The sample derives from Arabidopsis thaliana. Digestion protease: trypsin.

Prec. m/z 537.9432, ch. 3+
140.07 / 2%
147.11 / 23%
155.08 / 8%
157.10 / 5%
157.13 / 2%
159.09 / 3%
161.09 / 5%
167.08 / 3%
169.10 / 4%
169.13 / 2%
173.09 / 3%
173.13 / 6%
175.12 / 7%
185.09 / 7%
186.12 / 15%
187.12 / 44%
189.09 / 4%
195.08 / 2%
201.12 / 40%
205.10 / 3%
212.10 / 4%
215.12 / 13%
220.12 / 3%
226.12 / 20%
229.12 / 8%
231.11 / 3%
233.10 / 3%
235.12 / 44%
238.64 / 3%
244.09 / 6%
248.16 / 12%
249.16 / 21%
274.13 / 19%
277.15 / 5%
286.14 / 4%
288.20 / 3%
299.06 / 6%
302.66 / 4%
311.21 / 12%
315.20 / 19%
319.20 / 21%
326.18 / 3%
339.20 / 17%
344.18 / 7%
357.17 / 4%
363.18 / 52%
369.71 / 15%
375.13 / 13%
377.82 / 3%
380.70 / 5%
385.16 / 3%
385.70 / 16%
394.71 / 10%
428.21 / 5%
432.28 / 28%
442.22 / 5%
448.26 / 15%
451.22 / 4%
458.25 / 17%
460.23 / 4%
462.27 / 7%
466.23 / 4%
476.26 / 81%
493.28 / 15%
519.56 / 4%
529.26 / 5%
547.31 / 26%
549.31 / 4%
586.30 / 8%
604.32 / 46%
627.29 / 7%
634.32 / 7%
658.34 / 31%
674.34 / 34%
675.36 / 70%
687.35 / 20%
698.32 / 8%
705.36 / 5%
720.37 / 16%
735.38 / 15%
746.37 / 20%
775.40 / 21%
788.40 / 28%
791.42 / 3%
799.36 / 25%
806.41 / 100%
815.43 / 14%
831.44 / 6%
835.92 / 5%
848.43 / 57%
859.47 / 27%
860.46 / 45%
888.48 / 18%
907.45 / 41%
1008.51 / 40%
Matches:
- HPGAIQTTMQDLATK (0.99)
Modifications: none
Elemental formula: C68H114N20O23S
Monoisotopic mass: 1610.8086 Da
Precursor mass error: -0.5 ppm
Matched intensity: 55%
Bonds covered: 12 of 14
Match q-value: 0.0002
Source protein: Protein SUPPRESSOR OF K(+) TRANSPORT GROWTH DEFECT 1 (SKD1, Q9ZNT0)
Position in protein: 375-389
Order not fixed by the main ion series: H1-P2, G3-A4
Identified fragments:
m/z 147.11: y1
m/z 155.08: int(PG)
m/z 173.09: int(AT)
m/z 205.10: int(TM-CO)
m/z 226.12: int(PGA)
m/z 233.10: int(TM)
m/z 235.12: b2
m/z 238.64: b5++
m/z 244.09: int(QD)
m/z 248.16: y2
m/z 274.13: b3-H2O
m/z 302.66: b6++
m/z 319.20: y3
m/z 339.20: int(PGAI)
m/z 344.18: b7-H2O++
m/z 363.18: b4
m/z 375.13: int(MQD)
m/z 394.71: b8-H2O++
m/z 428.21: int(QDLA)
m/z 432.28: y4
m/z 448.26: a5
m/z 458.25: b5-H2O
m/z 460.23: b9-H2O++
m/z 476.26: b5
m/z 547.31: y5
m/z 586.30: b6-H2O
m/z 604.32: b6
m/z 658.34: y6-NH3
m/z 675.36: y6
m/z 687.35: b7-H2O
m/z 705.36: b7
m/z 788.40: b8-H2O
m/z 806.41: b8
m/z 907.45: y8
m/z 1008.51: y9
Likely co-fragmented peptide: DLGAGNFGVAR/2 at m/z 538.78, with y1 175.12, b2 229.12, b3 286.14, b4 357.17, y5 549.31, y7 720.37, y8 791.42, y9 848.43